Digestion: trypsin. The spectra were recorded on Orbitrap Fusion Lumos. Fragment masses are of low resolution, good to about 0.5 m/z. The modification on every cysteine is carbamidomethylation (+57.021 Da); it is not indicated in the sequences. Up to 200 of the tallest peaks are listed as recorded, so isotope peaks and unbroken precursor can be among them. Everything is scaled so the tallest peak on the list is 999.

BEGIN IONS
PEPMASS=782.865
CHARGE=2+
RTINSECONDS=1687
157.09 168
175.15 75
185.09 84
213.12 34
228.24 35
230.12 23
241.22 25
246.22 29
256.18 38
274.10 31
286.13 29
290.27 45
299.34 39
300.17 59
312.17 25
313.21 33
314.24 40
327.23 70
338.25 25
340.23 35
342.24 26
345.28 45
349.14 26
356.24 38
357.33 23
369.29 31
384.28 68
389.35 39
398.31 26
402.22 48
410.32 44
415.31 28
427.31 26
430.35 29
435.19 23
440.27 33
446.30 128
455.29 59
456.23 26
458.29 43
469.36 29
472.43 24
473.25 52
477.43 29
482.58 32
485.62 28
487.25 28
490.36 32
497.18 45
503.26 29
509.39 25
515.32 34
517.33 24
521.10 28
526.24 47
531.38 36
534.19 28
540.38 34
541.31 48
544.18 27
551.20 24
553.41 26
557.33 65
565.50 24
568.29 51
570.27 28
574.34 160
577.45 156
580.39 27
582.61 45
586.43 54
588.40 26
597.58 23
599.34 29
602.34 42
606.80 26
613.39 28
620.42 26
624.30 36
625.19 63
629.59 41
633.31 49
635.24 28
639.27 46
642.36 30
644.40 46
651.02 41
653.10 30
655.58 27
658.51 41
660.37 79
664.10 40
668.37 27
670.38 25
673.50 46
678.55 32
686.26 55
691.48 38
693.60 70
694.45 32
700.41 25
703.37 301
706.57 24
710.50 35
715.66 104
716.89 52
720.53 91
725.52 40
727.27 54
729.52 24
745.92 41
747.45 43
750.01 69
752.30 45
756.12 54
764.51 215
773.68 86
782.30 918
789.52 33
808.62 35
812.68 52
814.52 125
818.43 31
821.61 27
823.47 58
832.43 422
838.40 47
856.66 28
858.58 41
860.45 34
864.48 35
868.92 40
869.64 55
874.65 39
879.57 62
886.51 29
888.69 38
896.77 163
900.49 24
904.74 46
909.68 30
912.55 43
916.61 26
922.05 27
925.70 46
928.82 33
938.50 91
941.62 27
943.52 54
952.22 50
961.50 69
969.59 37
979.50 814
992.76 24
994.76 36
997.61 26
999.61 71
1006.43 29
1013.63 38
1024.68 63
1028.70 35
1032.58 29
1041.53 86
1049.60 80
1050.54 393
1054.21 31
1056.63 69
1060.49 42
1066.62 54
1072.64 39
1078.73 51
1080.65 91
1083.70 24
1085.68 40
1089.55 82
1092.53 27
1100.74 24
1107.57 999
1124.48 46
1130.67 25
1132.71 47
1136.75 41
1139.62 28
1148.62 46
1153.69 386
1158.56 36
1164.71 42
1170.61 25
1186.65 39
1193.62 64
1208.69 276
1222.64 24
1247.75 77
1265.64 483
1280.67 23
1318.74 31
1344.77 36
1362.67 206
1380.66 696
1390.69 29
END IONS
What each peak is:
175.15,y1
290.27,y2
389.35,y3
446.30,y4
574.34,y5
703.37,y6
832.43,y7
979.50,y8
1050.54,y9
1107.57,y10
1208.69,y11
1265.64,y12
1380.66,y13
185.09,b2
300.17,b3
458.29,b5
515.32,b6
1390.69,b14
961.50,y8-18
1089.55,y10-18
440.27,b5-18
568.29,b7-18
1158.56,b12-18
487.25,a6
157.09,a2 or y1-18
1362.67,y13-18 or a14
773.68,p-18(2+)
Interpretation: AIDGTGAFEEQGVDR
Match probability: 99%
PTMs: none | Cleavages seen: 13 of 14 | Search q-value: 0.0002